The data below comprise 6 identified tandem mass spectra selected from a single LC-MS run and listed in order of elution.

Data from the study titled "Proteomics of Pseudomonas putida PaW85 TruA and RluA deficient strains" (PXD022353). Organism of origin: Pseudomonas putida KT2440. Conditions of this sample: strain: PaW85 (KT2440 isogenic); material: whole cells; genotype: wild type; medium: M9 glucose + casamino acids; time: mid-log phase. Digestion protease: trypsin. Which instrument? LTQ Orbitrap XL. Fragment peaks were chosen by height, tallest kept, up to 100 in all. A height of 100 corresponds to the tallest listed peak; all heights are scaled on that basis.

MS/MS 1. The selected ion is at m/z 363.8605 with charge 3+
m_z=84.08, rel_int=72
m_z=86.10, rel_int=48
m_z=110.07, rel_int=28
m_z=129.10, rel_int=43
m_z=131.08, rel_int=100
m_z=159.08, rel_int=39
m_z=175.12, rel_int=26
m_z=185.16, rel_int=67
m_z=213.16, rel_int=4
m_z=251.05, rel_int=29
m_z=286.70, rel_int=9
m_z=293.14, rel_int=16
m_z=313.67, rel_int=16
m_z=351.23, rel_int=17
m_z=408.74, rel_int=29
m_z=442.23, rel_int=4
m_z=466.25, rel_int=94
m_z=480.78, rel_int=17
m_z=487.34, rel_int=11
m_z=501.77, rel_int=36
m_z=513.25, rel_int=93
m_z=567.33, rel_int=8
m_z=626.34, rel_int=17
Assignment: SADDEKRLR, 99%
Taxon: Pseudomonas putida
Measured neutral mass: 1088.560 Da
Labelled peaks: y1 = 175.12 | y4^2+ = 286.70 | y5^2+ = 351.23 | y6^2+ = 408.74 | y7^2+ = 466.25 | y8^2+ = 501.77 | b2 = 159.08 | a2 = 131.08 | Imm-K-NH3 = 84.08 | Imm-L/I = 86.10

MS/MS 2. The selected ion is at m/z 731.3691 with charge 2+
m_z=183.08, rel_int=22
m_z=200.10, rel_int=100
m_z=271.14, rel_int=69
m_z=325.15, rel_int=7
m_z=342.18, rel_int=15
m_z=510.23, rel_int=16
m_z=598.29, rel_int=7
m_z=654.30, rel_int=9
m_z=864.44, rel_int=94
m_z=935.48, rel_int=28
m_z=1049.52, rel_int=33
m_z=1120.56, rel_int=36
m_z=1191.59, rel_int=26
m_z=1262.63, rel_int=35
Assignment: AQAAANAPLGSSFEK, 99%
Taxon: Pseudomonas putida
Measured neutral mass: 1460.724 Da
Labelled peaks: y6 = 654.30 | y8 = 864.44 | y9 = 935.48 | y10 = 1049.52 | y11 = 1120.56 | y12 = 1191.59 | y13 = 1262.63 | b2 = 200.10 | b3 = 271.14 | b4 = 342.18 | b7 = 598.29 | b2-NH3 = 183.08 | b4-NH3 = 325.15 | b6-NH3 = 510.23

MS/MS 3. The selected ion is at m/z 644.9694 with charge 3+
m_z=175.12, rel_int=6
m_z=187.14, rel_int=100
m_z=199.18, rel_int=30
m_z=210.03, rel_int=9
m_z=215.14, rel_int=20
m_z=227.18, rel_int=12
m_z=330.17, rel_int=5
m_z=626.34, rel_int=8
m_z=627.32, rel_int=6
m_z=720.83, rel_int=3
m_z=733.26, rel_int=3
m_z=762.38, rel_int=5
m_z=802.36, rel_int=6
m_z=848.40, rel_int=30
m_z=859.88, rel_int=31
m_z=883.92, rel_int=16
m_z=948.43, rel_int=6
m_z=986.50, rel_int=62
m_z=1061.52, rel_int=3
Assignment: TLDYMDAHPEC(+57.02)GVLGVR, 90%
Taxon: Pseudomonas putida
Measured neutral mass: 1931.886 Da
Labelled peaks: y1 = 175.12 | y9 = 986.50 | y13^2+ = 720.83 | y14^2+ = 802.36 | y15^2+ = 859.88 | b2 = 215.14 | b3 = 330.17 | a2 = 187.14

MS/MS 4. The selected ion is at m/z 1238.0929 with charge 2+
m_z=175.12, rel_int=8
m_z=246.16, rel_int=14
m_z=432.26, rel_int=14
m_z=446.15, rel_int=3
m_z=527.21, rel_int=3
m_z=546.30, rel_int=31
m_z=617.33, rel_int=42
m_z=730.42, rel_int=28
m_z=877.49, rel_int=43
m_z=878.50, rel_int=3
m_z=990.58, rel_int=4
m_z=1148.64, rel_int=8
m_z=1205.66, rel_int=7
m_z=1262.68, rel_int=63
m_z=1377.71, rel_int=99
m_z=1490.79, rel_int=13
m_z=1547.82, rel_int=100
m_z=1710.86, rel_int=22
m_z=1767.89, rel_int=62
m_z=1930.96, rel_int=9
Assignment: VTGDGDYGYGIDGGGTIFLANSVAR, 99%
Taxon: Pseudomonas putida
Measured neutral mass: 2474.171 Da
Labelled peaks: y1 = 175.12 | y2 = 246.16 | y4 = 432.26 | y5 = 546.30 | y6 = 617.33 | y7 = 730.42 | y8 = 877.49 | y11 = 1148.64 | y12 = 1205.66 | y13 = 1262.68 | y14 = 1377.71 | y15 = 1490.79 | y16 = 1547.82 | y18 = 1767.89 | y19 = 1930.96 | b6-H2O = 527.21

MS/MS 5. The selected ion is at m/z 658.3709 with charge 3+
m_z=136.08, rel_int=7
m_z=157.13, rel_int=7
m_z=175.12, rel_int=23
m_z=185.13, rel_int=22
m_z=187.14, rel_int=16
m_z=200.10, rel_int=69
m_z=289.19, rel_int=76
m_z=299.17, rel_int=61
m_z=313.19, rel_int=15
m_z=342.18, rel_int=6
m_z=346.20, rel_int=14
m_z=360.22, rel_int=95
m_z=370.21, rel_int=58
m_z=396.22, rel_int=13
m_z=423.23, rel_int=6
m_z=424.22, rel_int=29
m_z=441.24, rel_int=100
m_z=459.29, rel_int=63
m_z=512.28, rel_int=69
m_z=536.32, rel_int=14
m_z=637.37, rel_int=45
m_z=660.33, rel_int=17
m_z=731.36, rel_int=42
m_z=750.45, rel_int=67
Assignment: ALLSQAGVPEGTVITLFTR, 90%
Taxon: Pseudomonas putida
Measured neutral mass: 1972.091 Da
Labelled peaks: y1 = 175.12 | y3 = 423.23 | y4 = 536.32 | y5 = 637.37 | y6 = 750.45 | b2 = 185.13 | a2 = 157.13

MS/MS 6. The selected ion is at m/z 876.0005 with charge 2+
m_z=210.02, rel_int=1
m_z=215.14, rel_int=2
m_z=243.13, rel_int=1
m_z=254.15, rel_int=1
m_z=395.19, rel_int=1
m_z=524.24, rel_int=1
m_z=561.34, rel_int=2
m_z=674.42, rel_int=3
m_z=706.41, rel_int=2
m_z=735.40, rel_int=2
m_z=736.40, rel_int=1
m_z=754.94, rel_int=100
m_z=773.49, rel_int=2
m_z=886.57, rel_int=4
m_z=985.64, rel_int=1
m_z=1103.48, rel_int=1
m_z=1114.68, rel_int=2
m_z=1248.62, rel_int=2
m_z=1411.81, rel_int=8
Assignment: ELPPAEEVLVISVISR, 99%
Taxon: Pseudomonas putida
Measured neutral mass: 1749.986 Da
Labelled peaks: y5 = 561.34 | y6 = 674.42 | y7 = 773.49 | y8 = 886.57 | y9 = 985.64 | y10 = 1114.68 | y13 = 1411.81 | y13^2+ = 706.41 | y14^2+ = 754.94 | b2 = 243.13 | a2 = 215.14 | int. PPAE = 395.19